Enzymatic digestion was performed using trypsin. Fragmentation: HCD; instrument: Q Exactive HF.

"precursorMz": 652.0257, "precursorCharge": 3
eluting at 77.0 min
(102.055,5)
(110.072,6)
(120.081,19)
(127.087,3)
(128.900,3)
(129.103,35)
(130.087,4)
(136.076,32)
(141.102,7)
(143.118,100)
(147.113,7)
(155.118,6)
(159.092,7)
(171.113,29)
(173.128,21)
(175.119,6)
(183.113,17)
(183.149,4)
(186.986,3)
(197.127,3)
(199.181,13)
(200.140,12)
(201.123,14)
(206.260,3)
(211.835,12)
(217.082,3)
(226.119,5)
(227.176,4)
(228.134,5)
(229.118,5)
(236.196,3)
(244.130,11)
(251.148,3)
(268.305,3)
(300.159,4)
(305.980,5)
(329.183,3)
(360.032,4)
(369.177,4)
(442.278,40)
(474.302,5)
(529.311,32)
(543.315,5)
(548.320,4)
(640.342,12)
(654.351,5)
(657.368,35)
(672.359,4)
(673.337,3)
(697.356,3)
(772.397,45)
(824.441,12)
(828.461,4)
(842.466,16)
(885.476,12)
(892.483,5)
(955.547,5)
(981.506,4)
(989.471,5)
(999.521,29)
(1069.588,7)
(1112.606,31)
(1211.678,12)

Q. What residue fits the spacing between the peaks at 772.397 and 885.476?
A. The distance between the peaks is 113.079, which fits the residue mass of leucine or isoleucine (L/I), 113.084.

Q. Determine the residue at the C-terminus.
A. That is arginine (R).

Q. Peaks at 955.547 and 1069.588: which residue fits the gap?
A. For a gap of 114.041, the match is asparagine (N), with residue mass 114.043.

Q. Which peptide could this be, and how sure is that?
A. GIESIDKVINIDQSPIGR, very high, 99%

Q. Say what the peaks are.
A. a2 at 143.12, y7 at 772.40, y4 at 442.28, y6 at 657.37, y5 at 529.31, y10 at 1112.61, y9 at 999.52, b2 at 171.11, int SI-CO at 173.13, int SI-H2O at 183.11, b8 at 842.47, int SI at 201.12, int IN-CO at 200.14, y6-NH3 at 640.34, y11 at 1211.68, y8 at 885.48, int DK at 244.13, b10 at 1069.59, y1 at 175.12, int IN at 228.13, y16(2+) at 892.48, int ID at 229.12, E immonium at 102.06, b9 at 955.55, y9-H2O at 981.51, b3 at 300.16, b4-H2O at 369.18, int ES at 217.08

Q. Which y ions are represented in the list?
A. y1, y4, y5, y6, y7, y8, y9, y10, y11 and y16.

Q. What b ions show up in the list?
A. b2, b3, b8, b9 and b10.

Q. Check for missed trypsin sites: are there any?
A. The sequence shows 1: after K7.